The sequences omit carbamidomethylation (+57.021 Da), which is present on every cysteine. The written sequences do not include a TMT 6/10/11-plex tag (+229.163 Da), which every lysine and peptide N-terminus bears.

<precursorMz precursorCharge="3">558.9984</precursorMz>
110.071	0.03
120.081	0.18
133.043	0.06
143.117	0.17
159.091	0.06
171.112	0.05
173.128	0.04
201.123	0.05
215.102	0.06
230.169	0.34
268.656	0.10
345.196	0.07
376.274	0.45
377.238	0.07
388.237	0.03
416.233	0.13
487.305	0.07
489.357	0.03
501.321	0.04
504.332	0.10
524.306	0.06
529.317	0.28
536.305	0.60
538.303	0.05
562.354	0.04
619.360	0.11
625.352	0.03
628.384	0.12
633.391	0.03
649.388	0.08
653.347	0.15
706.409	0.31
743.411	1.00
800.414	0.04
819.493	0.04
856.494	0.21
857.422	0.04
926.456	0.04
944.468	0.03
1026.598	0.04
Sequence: DALVDIIGICK
Match probability: 99%
Close rivals: none in contention
Mods: only the fixed ones
Molecular formula: C69[13C]8H133N15[15N]2O21S
Precursor mass error: -3.5 ppm
Backbone bonds with an ion: 10 of 10
Protein match: Replication protein A 70 kDa DNA-binding subunit (Rpa1, Q8VEE4)
Position in protein: 323-333
Residues whose order the peaks leave open: none
What each peak is: 743.411 -> b5; 536.305 -> y2; 376.274 -> y1; 230.169 -> cleaved tag; 706.409 -> y4; 529.317 -> b3; 856.494 -> b6; 143.117 -> internal-IG-CO; 416.233 -> b2; 628.384 -> b4; 268.656 -> y2++; 649.388 -> y3; 345.196 -> b1; 133.043 -> imm. C(cam); 215.102 -> internal-VD; 524.306 -> y7++; 171.112 -> internal-IG; 1026.598 -> b8; 501.321 -> a3; 819.493 -> y5; 388.237 -> a2

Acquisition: organism=Mus musculus. Conditions of this sample: material: CD4+ T cell blasts; extract: streptavidin affinity purification; mixed: p110δ-AviTag vs control pull-down, unstimulated vs TCR-stimulated. For digestion, trypsin was used. Instrument used: Q Exactive Plus. Fragmentation used: HCD.